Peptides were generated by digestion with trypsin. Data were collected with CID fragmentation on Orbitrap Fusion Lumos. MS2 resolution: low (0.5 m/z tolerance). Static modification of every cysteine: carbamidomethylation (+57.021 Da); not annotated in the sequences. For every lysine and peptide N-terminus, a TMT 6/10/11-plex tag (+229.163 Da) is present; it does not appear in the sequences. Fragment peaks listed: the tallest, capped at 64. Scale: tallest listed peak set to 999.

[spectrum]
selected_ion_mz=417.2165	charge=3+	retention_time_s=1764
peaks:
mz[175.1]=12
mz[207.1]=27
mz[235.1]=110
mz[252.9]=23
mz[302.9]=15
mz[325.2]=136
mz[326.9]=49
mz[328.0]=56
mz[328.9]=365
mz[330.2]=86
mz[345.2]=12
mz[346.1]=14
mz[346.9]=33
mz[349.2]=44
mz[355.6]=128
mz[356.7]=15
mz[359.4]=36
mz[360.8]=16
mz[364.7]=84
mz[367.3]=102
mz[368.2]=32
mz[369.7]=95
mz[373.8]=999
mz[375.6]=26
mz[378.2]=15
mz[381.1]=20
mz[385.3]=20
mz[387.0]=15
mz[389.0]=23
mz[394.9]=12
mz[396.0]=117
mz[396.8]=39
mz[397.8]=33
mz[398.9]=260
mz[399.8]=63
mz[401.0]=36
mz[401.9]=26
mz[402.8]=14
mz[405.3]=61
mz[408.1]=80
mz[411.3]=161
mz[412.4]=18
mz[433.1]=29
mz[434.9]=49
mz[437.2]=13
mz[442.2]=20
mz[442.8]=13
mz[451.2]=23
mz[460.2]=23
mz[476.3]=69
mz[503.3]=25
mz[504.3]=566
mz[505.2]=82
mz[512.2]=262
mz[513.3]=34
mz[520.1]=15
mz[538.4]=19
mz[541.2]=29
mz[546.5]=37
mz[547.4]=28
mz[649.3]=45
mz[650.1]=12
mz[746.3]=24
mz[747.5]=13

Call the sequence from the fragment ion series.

The neutral mass is 1248.628 Da for the 3+ precursor at m/z 417.2165.

y ions: C-terminus first, starting mass water plus a proton (19.018):
y ion 349.2: +330.2 = an unresolved gap
y ion 512.2: +163.0 = Y
y ion 649.3: +137.1 = H
y ion 746.3: +97.0 = P
Spacing between the final y ion and MH+: 503.3 = perhaps C(+57.02) + N, or H + H, after taking off the terminal +229.16 (order unknown)

The b ladder begins at 1.007 (a proton) and is read from the N-terminus:
b1 367.3: +366.3 = H with the terminal +229.16
b2 504.3: +137.0 = H

That gives HHPHY{330.2}; these steps do not settle the rest.

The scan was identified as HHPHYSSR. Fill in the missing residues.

330.2: SSR, 330.165 by calculation
Calculated mass 1248.631 Da; observed 1248.628 Da.

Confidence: 0.99
Peak assignments: y(5)^2 = 325.2, y(3) = 349.2, y(6)-H2O^2 = 364.7, b(1) = 367.3, b(1)+i = 368.2, b(4)^2 = 369.7, y(6)^2 = 373.8, precursor-H2O^3 = 411.3, a(2) = 476.3, b(2) = 504.3, b(2)+i = 505.2, y(4) = 512.2, y(4)+i = 513.3, y(5) = 649.3, y(5)+i = 650.1, y(6) = 746.3, y(6)+i = 747.5